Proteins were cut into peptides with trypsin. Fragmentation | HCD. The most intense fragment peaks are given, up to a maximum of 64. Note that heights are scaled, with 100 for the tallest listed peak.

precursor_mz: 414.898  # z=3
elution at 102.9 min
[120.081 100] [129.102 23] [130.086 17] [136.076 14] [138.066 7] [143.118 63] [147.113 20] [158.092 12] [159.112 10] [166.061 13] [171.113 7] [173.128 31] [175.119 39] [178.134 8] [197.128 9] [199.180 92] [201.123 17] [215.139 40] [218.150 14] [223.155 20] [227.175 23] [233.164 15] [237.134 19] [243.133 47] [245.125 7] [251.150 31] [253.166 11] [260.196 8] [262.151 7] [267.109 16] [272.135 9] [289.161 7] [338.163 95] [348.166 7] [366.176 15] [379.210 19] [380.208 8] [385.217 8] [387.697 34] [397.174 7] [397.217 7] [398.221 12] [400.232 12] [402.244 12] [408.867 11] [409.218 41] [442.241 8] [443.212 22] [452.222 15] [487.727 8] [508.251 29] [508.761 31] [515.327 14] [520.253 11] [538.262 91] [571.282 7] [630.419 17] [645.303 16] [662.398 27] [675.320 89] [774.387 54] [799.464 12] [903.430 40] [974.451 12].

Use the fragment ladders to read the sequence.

A precursor at m/z 414.898 with charge 3+ means a neutral mass of 1241.672 Da.

With water plus a proton (19.018) as the starting point, the y ladder from the C-terminus reads:
y1 175.119: +156.101 = R
y2 262.151: +87.032 = S
y3 409.218: +147.067 = F
y4 538.262: +129.044 = perhaps E
y5 675.320: +137.058 = H
y6 774.387: +99.067 = V
y7 903.430: +129.043 = E
How far from the last y ion to MH+? 339.25 = a gap that this step does not resolve

Putting the steps together: {339.25}EVH{129.044}FSR. This is not a full sequence.

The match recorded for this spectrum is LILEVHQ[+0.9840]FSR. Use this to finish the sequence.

339.25 Da is LIL, whose residues add up to 339.252.
129.044 Da is Q[+0.9840], whose residues add up to 129.043.
Its calculated mass is 1241.677 Da, and the precursor gives 1241.672.

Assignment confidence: 99%
Fragment ions: 120.081 -> F immonium; 158.092 -> y1-NH3; 175.119 -> y1; 199.180 -> a2; 215.139 -> internal LE-CO; 227.175 -> b2; 237.134 -> internal VH; 243.133 -> internal LE; 245.125 -> y2-NH3; 262.151 -> y2; 267.109 -> internal HQ[+0.9840]; 338.163 -> y5++; 348.166 -> internal EVH-H2O; 366.176 -> internal EVH; 387.697 -> y6++; 409.218 -> y3; 443.212 -> y7-H2O++; 452.222 -> y7++; 508.761 -> y8++; 520.253 -> y4-H2O; 538.262 -> y4; 675.320 -> y5; 774.387 -> y6; 903.430 -> y7